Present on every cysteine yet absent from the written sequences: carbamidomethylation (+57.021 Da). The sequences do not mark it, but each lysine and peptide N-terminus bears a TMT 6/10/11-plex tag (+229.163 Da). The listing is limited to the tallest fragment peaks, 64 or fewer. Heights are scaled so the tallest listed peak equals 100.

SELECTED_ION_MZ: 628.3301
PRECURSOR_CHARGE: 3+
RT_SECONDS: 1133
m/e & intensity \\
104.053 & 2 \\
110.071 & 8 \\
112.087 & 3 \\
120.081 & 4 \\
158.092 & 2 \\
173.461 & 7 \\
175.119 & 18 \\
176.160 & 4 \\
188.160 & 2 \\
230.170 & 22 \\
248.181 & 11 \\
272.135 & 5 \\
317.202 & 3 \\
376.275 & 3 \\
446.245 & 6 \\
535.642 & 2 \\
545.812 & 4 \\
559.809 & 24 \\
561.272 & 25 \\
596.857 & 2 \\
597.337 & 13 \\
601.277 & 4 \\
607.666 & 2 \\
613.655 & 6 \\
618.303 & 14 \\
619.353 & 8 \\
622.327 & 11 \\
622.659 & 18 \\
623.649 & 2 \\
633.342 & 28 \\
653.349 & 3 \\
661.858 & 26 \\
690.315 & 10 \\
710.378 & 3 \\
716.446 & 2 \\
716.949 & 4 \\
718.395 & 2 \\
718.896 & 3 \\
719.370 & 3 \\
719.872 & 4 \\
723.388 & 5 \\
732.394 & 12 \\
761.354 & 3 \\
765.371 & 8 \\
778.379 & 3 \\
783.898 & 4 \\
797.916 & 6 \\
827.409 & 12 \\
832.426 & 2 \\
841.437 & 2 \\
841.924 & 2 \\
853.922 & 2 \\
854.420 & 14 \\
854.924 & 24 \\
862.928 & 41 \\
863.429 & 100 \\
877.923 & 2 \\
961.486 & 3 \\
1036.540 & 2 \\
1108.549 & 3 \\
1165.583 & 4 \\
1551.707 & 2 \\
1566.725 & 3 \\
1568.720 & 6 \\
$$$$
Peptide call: SEDEAKFPTMNR [99%]
Modifications: only the fixed ones
Chemical formula: C75[13C]8H133N19[15N]2O26S
Calculated mass: 1881.9660 Da
Error: +1.3 ppm
Intensity explained: 49%
Bond coverage: 10 of 11
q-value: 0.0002
Species: Homo sapiens
Identified fragments:
| m/z | ion |
|---|---|
| 633.34 | b7²⁺ |
| 661.86 | y9²⁺ |
| 561.27 | b3 |
| 559.81 | b6²⁺ |
| 230.17 | tag ion |
| 622.66 | prec-NH3³⁺ |
| 175.12 | y1 |
| 618.30 | y5 |
| 597.34 | y8²⁺ |
| 732.39 | b9²⁺ |
| 622.33 | prec-H2O³⁺ |
| 690.32 | b4 |
| 765.37 | y6 |
| 797.92 | b10²⁺ |
| 446.25 | b2 |
| 723.39 | b9-H2O²⁺ |
| 272.14 | y2-NH3 |
| 783.90 | y11²⁺ |
| 719.87 | y10²⁺ 13C |
| 601.28 | y5-NH3 |
| 120.08 | Imm-F |
| 317.20 | b1 |
| 719.37 | y10²⁺ |
| 761.35 | b5 |
| 112.09 | Imm-R-NH3 |
| 653.35 | y9-NH3²⁺ |
| 104.05 | Imm-M |
| 158.09 | y1-NH3 |

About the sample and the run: The sample originates from Homo sapiens. Recorded for this sample: material: sperm from semen; clinical group: normal. The enzyme used for digestion was trypsin. Instrument = Orbitrap Fusion; fragmentation = HCD.